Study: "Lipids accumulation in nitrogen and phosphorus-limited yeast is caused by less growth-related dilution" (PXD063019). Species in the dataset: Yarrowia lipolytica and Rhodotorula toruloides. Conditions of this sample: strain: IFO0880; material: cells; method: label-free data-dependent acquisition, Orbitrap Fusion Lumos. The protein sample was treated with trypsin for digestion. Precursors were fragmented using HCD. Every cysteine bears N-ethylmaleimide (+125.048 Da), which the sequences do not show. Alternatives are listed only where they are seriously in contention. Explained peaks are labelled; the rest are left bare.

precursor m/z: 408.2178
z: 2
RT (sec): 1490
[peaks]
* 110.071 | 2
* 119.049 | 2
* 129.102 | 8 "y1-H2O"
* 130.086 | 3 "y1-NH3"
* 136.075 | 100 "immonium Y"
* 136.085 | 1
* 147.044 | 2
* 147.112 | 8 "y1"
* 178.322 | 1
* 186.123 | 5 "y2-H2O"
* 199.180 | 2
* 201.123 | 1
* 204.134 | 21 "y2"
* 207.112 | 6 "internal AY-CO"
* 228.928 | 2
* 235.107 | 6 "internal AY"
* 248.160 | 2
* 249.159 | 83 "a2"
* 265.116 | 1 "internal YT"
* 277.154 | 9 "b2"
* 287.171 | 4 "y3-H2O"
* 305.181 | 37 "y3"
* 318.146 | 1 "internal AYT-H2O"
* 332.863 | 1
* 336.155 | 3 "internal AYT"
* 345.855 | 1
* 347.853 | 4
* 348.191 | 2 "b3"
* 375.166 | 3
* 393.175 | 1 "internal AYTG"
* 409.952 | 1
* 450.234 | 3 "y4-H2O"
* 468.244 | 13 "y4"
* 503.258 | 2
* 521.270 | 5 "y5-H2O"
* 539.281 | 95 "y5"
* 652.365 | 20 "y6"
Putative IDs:
1) YIAYTGK, 0.99
Share of listed intensity explained: 94%
Bonds covered: 6 of 6
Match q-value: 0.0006
Observed mass: 814.421 Da
Order not shown by the fragments: none